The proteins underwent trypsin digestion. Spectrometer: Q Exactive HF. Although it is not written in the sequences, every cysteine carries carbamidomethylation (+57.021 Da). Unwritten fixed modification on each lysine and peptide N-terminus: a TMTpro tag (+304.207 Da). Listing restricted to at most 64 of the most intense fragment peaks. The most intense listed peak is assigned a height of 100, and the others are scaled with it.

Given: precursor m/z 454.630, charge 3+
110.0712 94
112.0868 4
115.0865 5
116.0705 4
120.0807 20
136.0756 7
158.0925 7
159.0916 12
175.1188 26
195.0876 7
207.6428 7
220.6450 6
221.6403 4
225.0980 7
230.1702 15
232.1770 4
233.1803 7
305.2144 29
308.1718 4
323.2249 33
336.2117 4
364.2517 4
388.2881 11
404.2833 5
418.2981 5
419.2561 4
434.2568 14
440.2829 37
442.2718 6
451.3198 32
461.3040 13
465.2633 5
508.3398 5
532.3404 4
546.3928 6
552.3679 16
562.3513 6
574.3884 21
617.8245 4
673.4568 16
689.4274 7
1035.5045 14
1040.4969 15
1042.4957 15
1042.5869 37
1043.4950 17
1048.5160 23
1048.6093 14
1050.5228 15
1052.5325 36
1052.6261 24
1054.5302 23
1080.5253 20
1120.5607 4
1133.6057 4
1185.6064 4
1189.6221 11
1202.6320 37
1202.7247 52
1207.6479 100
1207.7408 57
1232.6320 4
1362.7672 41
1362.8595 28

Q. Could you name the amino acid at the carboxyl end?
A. Lysine, symbol K.

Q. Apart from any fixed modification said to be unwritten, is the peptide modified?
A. No, there is none to report.

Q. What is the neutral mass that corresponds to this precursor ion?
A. 1360.868 Da; that is (m/z − 1.00728) times 3.

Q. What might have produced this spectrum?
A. VGLVHTK [secure, 99%]

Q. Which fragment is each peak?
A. 451.3198: y1+, 552.3679: y2+, 689.4274: y3+, 404.2833: b1+, 461.3040: b2+, 574.3884: b3+, 673.4568: b4+, 336.2117: y3-H2O++, 546.3928: a3+, 110.0712: imm. H, 305.2144: whole tag

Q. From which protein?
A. SH3 domain-binding protein 4 (Sh3bp4, Q9JJS5), residues 709 to 715.

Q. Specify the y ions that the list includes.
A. y1, y2 and y3.

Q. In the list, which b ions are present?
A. b1, b2, b3 and b4.

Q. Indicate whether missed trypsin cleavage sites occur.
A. None present.